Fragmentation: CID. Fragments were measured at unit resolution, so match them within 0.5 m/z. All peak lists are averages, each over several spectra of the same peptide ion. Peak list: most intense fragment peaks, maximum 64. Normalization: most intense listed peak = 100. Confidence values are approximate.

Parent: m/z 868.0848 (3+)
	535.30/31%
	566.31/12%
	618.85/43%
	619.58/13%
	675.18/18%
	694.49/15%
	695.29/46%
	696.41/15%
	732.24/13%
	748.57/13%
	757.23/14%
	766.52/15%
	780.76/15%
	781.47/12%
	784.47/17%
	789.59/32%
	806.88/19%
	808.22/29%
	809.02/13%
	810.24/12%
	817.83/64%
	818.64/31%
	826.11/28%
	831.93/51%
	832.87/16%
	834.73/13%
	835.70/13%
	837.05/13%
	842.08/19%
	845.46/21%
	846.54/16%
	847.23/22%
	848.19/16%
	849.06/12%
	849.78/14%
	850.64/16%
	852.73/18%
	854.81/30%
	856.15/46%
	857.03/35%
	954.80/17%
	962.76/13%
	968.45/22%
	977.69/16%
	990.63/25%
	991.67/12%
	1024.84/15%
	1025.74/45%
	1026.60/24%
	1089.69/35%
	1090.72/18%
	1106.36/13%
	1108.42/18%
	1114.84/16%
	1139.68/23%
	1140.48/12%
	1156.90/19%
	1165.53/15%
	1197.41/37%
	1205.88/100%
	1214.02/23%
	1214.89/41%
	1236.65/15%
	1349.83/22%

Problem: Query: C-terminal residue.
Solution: R = arginine.

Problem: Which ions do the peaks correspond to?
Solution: y4 = 535.30, y5 = 695.29, y7 = 968.45, y9 = 1139.68, y13++ = 806.88, y19++ = 1106.36, b7 = 990.63, b8 = 1089.69, b9 = 1236.65, b10 = 1349.83, b12++ = 789.59, b13++ = 817.83, b15++ = 954.80, b17++ = 1114.84, b19++ = 1214.89, b19-H2O++ = 1205.88, y5 iso1 = 696.41, b7 iso1 = 991.67, b8 iso1 = 1090.72, y9 iso1 = 1140.48

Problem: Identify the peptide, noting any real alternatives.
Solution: (itraq8)-SIGAEDIVM(ox)LNNGC(cam)LC(cam)C(cam)TVR
Confidence: 0.99
Alternatives: none found

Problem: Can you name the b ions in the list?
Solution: b7, b8, b9, b10, b12, b13, b15, b17 and b19.

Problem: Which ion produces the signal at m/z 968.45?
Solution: At m/z 968.45: y7, corresponding to the last 7 residues (CLCCTVR), charge 1+.